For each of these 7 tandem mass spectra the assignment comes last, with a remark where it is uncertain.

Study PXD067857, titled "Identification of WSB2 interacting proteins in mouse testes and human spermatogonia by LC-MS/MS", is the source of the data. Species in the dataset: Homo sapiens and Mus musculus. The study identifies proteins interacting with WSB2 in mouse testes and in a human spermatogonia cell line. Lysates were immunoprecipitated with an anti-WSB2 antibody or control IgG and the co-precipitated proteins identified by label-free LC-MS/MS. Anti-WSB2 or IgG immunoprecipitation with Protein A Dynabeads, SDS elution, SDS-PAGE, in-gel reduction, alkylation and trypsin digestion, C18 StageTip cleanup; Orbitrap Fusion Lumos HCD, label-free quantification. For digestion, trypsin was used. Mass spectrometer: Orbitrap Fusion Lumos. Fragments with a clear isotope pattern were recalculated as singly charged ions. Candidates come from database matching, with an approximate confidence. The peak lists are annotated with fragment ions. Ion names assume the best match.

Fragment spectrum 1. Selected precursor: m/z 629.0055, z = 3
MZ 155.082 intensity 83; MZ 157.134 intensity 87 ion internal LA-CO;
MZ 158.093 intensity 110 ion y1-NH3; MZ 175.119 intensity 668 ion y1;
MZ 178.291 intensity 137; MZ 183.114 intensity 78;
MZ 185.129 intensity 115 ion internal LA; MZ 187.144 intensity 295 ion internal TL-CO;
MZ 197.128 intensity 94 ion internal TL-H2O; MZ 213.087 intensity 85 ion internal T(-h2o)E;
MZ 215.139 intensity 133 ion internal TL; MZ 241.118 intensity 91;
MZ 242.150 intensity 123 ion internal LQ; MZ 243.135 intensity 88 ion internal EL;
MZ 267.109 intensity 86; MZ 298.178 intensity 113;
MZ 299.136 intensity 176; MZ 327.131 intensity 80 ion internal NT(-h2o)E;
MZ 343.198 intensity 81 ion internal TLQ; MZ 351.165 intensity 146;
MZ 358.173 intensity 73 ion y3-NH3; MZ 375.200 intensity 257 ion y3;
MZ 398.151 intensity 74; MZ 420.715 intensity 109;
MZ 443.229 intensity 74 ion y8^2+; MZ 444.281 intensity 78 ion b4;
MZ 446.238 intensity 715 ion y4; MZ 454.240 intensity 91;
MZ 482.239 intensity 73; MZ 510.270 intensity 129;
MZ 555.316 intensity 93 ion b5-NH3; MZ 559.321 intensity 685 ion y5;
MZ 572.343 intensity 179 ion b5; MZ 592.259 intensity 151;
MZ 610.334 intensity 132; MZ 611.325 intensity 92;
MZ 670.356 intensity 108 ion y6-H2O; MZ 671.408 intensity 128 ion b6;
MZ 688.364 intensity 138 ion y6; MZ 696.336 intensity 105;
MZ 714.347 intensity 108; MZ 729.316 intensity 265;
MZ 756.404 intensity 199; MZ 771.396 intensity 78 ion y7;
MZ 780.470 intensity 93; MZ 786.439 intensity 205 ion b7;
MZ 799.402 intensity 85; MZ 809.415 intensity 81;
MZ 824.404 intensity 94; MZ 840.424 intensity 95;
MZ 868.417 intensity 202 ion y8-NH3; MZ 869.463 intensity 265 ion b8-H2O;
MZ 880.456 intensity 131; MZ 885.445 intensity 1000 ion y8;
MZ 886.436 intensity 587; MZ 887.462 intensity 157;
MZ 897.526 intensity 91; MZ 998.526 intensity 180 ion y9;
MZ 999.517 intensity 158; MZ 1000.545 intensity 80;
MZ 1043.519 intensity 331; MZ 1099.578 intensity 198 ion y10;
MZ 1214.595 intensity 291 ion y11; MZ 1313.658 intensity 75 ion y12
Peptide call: KTTLQVDTLNT(-h2o)ELAAER [strong]
Mods: dehydration on T11 | Monoisotopic mass: 1883.9953 Da | Explained intensity: 61% | Backbone bonds with an ion: 12 of 16 | Order not fixed by the main ion series: K1-L4, A15-E16

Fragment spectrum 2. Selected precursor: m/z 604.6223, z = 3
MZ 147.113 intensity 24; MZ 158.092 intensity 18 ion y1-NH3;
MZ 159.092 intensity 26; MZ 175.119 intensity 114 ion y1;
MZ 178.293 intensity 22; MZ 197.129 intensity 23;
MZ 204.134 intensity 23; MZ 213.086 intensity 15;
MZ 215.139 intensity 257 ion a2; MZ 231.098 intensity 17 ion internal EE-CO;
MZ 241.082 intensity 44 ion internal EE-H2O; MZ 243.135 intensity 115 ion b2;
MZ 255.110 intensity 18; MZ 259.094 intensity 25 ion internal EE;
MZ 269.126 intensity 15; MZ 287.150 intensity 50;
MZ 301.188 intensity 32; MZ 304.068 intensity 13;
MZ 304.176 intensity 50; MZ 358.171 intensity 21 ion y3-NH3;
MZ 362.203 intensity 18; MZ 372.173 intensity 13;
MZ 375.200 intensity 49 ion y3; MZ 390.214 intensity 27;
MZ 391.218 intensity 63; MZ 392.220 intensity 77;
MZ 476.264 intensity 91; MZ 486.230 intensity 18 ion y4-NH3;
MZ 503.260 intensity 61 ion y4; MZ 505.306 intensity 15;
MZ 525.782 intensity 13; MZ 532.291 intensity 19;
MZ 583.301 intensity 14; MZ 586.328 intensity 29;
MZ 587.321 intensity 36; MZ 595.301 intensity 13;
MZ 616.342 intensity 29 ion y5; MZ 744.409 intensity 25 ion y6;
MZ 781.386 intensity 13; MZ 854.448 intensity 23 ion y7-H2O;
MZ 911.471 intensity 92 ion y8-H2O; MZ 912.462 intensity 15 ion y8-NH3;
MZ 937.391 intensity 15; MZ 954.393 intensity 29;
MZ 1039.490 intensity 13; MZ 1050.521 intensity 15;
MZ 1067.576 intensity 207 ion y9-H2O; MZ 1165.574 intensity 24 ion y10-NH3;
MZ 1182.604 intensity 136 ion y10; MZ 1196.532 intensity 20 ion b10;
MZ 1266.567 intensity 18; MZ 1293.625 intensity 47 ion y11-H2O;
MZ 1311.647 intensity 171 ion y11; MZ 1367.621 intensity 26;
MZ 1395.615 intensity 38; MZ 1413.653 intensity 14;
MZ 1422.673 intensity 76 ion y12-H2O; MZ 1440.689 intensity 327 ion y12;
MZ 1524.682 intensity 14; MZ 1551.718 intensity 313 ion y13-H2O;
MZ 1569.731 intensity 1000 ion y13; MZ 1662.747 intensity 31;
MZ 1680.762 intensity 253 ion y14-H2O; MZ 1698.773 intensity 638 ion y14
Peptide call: LEEEED(-h2o)RGQQLQAER [very weak]

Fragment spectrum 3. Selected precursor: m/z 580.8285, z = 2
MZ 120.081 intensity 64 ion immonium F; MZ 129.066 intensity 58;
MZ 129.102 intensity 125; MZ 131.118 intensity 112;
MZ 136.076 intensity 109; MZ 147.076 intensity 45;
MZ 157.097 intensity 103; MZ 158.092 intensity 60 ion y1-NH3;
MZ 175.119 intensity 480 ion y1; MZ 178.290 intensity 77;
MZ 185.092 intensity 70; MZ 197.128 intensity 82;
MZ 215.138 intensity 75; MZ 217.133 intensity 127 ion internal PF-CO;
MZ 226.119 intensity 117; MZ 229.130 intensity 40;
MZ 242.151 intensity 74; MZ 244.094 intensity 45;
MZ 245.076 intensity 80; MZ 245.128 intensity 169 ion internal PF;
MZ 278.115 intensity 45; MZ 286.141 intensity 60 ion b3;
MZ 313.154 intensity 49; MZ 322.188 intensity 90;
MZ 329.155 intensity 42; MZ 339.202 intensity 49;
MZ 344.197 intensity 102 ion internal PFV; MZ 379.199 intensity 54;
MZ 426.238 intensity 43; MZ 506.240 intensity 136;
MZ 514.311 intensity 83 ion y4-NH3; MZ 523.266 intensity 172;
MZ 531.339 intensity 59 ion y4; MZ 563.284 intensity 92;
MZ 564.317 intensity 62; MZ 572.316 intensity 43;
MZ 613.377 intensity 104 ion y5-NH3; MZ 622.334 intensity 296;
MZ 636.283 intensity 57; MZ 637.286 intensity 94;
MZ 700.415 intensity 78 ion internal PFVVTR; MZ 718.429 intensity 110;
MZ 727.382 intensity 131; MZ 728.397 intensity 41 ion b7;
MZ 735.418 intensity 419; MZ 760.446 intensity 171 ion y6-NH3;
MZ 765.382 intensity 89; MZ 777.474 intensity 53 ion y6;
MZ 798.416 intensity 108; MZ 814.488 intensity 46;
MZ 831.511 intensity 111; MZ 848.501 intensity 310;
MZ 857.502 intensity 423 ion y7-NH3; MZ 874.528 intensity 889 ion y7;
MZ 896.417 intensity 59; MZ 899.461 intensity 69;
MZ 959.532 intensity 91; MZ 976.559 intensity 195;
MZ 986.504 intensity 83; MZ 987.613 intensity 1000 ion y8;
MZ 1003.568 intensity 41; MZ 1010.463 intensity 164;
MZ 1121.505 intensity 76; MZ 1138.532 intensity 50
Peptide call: GDLPFVVTRR with an M+1 precursor [strong]
Mods: none | Monoisotopic mass: 1158.6509 Da | Explained intensity: 46% | Backbone bonds with an ion: 6 of 9 | Order not fixed by the main ion series: G1-D2, F5-V6, T8-R9

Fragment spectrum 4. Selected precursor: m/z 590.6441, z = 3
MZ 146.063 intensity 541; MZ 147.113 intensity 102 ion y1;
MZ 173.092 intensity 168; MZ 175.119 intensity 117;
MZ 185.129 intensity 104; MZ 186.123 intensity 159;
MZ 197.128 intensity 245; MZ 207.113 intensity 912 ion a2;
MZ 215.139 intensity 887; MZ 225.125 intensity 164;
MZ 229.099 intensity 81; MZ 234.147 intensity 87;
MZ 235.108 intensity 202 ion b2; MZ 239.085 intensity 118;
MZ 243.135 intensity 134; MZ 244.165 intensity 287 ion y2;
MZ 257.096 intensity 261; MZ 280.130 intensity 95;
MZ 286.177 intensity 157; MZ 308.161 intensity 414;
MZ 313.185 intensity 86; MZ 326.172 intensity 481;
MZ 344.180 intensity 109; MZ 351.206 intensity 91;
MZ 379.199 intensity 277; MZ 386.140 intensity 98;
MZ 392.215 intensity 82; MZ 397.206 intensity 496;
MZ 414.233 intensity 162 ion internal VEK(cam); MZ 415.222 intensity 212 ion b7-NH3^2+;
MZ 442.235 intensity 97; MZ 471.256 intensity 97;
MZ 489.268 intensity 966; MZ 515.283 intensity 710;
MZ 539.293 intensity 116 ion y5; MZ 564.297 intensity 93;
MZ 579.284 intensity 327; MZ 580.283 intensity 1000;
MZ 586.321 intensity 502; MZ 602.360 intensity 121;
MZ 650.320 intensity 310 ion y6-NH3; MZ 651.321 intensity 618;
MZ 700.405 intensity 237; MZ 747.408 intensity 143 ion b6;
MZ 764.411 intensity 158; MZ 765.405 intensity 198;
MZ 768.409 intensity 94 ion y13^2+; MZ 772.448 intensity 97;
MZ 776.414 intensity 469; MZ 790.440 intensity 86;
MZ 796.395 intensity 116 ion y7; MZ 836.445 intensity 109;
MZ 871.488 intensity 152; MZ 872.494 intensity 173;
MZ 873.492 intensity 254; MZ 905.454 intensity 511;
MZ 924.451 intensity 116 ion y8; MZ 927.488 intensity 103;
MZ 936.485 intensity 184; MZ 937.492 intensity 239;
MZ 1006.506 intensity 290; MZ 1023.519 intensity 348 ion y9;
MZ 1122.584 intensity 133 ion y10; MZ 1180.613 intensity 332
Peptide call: SFVEK(cam)VVQEQGTHPK [weak]; SFVE(cam)KVVQEQGTHPK [very weak]

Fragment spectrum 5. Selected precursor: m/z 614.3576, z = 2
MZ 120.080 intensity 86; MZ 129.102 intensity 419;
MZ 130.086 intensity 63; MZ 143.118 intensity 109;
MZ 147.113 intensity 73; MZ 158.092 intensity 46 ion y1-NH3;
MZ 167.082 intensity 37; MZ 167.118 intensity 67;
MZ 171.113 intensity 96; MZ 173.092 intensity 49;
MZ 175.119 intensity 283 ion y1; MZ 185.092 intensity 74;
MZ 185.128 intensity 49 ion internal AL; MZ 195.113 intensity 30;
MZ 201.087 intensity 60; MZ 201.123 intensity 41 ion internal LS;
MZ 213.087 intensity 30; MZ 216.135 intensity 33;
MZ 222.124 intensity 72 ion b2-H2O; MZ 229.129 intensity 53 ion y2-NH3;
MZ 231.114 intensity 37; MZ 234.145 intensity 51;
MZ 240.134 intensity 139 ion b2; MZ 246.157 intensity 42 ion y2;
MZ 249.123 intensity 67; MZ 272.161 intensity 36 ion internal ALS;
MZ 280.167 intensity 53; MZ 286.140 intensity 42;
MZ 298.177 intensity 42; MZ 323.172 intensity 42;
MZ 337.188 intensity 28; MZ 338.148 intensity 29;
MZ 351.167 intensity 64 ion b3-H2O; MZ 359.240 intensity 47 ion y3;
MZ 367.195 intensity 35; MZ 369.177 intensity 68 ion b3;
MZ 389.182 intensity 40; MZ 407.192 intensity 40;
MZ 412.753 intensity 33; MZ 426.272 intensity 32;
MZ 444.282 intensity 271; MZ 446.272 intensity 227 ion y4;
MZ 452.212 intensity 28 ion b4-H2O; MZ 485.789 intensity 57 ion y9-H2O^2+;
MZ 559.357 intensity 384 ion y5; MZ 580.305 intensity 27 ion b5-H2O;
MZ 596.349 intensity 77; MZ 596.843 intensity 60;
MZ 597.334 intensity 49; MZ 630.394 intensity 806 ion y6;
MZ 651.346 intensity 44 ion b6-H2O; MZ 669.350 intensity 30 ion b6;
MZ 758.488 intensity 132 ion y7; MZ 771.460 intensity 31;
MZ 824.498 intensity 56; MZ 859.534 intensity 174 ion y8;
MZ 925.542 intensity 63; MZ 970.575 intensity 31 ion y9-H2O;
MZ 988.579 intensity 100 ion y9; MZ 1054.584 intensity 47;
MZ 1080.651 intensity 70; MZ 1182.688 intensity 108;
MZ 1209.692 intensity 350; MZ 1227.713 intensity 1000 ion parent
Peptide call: (pyro)-EKETKALSLAR [moderate]

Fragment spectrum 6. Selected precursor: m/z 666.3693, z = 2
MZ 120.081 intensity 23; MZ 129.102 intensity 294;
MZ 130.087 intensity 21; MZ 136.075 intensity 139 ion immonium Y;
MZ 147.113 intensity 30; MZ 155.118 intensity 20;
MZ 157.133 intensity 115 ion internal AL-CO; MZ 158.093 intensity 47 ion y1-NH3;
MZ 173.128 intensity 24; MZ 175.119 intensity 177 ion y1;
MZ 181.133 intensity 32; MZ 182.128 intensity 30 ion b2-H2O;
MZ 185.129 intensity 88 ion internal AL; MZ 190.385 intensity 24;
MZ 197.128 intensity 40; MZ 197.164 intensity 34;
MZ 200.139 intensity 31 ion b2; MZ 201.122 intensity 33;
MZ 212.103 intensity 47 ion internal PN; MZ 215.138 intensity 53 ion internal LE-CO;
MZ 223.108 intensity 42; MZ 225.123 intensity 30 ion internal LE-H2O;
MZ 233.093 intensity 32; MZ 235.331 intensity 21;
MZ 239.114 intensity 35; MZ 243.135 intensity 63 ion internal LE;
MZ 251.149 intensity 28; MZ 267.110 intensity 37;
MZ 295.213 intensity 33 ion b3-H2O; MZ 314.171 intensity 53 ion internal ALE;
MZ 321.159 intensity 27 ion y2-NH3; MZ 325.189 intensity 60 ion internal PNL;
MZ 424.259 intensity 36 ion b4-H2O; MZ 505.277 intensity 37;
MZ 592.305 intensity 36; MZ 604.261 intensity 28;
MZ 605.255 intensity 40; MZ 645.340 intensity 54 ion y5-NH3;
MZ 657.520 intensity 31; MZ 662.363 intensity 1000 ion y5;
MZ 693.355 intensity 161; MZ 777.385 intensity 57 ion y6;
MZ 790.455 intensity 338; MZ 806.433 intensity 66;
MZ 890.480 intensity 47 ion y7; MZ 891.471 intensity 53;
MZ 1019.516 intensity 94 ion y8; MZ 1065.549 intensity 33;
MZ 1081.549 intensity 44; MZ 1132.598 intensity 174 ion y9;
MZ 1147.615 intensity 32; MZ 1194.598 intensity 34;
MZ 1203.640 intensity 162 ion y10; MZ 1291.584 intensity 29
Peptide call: KALELDPNLYR [very strong]
Mods: none | Monoisotopic mass: 1330.7245 Da | Explained intensity: 60% | Backbone bonds with an ion: 7 of 10 | Order not fixed by the main ion series: P7-Y10

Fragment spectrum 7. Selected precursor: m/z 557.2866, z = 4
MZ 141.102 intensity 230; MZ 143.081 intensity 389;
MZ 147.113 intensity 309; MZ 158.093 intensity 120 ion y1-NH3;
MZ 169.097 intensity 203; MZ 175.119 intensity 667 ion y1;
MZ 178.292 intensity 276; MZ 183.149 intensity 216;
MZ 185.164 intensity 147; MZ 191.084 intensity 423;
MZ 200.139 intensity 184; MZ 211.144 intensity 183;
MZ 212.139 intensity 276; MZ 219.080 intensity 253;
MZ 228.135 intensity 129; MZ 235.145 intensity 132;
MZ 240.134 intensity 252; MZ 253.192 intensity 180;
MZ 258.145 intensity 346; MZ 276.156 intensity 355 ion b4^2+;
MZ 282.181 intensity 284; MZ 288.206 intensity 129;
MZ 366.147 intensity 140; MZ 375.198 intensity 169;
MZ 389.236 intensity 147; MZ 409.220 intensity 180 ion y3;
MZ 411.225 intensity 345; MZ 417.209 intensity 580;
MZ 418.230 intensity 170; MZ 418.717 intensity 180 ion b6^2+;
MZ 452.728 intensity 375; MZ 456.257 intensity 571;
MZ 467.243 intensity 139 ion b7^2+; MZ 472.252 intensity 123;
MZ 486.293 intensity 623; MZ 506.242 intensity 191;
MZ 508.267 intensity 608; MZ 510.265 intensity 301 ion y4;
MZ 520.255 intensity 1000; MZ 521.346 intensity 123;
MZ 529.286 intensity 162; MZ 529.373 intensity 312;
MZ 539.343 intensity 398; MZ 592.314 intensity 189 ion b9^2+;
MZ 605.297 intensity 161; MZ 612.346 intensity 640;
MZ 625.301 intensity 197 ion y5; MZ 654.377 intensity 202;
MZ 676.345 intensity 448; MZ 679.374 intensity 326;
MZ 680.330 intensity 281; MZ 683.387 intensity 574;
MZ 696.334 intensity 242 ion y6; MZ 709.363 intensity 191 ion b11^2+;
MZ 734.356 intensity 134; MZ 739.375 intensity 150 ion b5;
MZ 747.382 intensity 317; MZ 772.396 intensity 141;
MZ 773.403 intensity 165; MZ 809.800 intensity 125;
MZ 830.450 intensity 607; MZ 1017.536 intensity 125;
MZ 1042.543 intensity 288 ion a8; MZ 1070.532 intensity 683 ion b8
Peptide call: KRHEM(cam)PPHIYAIADTAYR [weak]; K(cam)RHEMPPHIYAIADTAYR [very weak]; KRH(cam)EMPPHIYAIADTAYR [very weak]